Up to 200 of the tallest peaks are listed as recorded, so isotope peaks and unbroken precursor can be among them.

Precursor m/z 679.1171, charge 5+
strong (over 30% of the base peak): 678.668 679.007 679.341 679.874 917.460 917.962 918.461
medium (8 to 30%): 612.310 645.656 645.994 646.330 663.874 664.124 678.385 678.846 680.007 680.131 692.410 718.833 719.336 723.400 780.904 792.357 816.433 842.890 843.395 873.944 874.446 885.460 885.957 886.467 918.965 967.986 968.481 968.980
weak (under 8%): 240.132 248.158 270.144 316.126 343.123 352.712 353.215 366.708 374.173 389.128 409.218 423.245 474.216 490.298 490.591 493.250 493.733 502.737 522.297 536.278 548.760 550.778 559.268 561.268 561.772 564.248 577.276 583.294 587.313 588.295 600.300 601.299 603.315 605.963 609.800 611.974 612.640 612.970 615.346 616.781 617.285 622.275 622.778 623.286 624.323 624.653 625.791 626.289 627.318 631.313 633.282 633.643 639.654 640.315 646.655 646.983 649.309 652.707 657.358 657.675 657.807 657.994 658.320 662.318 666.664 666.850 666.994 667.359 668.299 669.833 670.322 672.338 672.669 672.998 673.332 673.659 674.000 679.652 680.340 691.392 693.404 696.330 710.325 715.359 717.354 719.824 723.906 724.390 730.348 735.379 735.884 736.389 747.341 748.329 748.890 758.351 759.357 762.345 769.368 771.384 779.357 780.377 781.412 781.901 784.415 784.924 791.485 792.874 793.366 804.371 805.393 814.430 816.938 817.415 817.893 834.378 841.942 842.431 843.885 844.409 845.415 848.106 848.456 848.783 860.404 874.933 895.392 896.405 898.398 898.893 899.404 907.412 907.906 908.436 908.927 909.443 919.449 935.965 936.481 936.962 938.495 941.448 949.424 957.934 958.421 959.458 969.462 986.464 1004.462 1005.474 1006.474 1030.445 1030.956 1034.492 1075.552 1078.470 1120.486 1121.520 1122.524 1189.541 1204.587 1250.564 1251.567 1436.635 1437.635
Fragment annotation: 248.16 y_2+ +TK, 490.30 y_4+ +NK, 1034.49 y_9+, 1121.52 y_10+ +S, 561.27 y_10++, 1250.56 y_11+ +E, 625.79 y_11++, 1436.64 y_12+ +W, 718.83 y_12++, 792.36 y_13++ +F, 842.89 y_14++ +T, 907.41 y_15++ +E, 957.93 y_16++ +T, 600.30 b_6+, 747.34 b_7+ +M[Oxidation], 374.17 b_7++, 917.46 b_9+ +IG, 1004.46 b_10+ +S, 502.74 b_10++, 609.80 b_12++ +LT, 959.46 y_8-H2O+, 616.78 y_11-H2O++, 710.33 y_12-NH3++, 834.38 y_14-NH3++, 898.40 y_15-H2O++, 949.42 y_16-NH3++, 1078.47 y_19-H2O++, 842.43 b_8-H2O+, 986.46 b_10-H2O+, 493.73 b_10-H2O++, 550.78 b_11-NH3++, 658.32 b_13-H2O++, 730.35 b_15-H2O++, 896.41 b_18-NH3++, 969.46 b_19-H2O++, 389.13 ESGD internal, 561.77 y_10++ isotope, 617.29 y_11-H2O++ isotope, 626.29 y_11++ isotope, 719.34 y_12++ isotope, 843.40 y_14++ isotope, 898.89 y_15-H2O++ isotope, 907.91 y_15++ isotope, 918.46 b_9+ isotope, 1005.47 b_10+ isotope, 1006.47 b_10+ 2nd isotope, 1122.52 y_10+ isotope, 1251.57 y_11+ isotope, 1437.64 y_12+ isotope
Sequence: TSSRPAM[Oxidation]IGSLTDGSTETFWESGDEDKNKTK - 90%
Chemical formula: C141H223N39O56S
Precursor mass error: -0.9 ppm
Intensity explained: 22%
Bonds covered: 15 of 30
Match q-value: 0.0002
From protein: E3 ubiquitin-protein ligase MYCBP2 (Mycbp2, Q7TPH6)
Measured neutral mass: 3390.549 Da
Stretches of unproven order: T1-A6, I8-G9, L11-T12, D13-S15, G23-K27, N28-K29, T30-K31

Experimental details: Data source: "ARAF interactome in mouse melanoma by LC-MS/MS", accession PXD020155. Derived from Mus musculus. The study asks which proteins bind ARAF in NRAS-mutated mouse melanoma cells. Endogenous ARAF was immunoprecipitated from ARAF-only cells (BRAF and CRAF double knockout, 5 replicates) and from control cells with shRNA knockdown of ARAF (4 replicates). The immune complexes were compared by label-free quantitative LC-MS/MS. NP40 lysis; anti-ARAF immunoprecipitation with protein-A magnetic beads; on-bead trypsin/LysC digestion; C18 StageTip desalting; nanoLC on a 50 cm C18 column; Q Exactive HF-X, data-dependent top-20 HCD, label-free. Sample details: strain: NRAS-mutated mouse melanoma cells; material: cultured melanoma cells; medium: HAM F-12 with 10% fetal bovine serum; extract: anti-ARAF immunoprecipitation, on-bead tryptic digest. Enzyme used for proteolysis: trypsin. Measured on Q Exactive HF-X (HCD).